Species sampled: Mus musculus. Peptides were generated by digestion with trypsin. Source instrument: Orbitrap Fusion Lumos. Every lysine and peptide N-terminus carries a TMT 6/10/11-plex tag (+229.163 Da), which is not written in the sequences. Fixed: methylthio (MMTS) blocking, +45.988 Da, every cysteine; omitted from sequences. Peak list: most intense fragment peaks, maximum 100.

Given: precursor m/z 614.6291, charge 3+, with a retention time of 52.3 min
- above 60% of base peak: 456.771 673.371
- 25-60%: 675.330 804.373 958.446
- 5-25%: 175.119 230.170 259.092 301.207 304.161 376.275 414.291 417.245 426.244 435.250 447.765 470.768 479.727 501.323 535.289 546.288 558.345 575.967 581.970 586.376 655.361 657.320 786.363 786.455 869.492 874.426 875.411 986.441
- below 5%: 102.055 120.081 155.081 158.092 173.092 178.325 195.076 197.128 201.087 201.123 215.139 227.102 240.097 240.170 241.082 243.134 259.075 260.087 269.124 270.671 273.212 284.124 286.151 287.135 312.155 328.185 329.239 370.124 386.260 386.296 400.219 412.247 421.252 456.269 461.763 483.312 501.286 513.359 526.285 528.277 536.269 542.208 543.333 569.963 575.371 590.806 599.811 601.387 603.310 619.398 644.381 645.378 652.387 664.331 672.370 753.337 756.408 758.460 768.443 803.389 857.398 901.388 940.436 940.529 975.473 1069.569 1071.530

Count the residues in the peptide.
Peptide length = 14 residues.

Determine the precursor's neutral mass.
The m/z less the proton mass (1.00728), all multiplied by 3, is 1840.865 Da.

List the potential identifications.
AISGDLT[Phospho]AEEELER (near certain)

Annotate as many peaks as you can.
673.371 b5, 804.373 y6, 675.330 y5, 958.446 y8-H3PO4, 546.288 y4, 869.492 b7-H3PO4, 875.411 y7, 175.119 y1, 786.455 b6, 417.245 y3, 414.291 b2, 581.970 precursor-H3PO4+++, 655.361 b5-H2O, 230.170 tag ion, 786.363 y6-H2O, 558.345 b4, 501.323 b3, 657.320 y5-H2O, 304.161 y2, 301.207 b1, 479.727 y8-H3PO4++, 259.092 int. EE, 102.055 Imm-E, 241.082 int. EE-H2O, 940.529 b8-H3PO4, 287.135 y2-NH3, 173.092 int. AE-CO, 201.087 int. AE, 768.443 b6-H2O, 758.460 a6, 158.092 y1-NH3, 273.212 a1, 1071.530 y9-H3PO4, 243.134 int. EL, 528.277 y4-H2O, 386.296 a2, 400.219 y3-NH3, 201.123 int. IS, 260.087 int. SGD, 483.312 b3-H2O, 215.139 int. EL-CO, 1069.569 b9-H3PO4, 645.378 a5, 286.151 y2-H2O, 536.269 y9-H3PO4++, 857.398 y7-H2O

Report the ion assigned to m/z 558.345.
The annotation at m/z 558.345 is b4, which stands for the first 4 residues (AISG), charge 1+.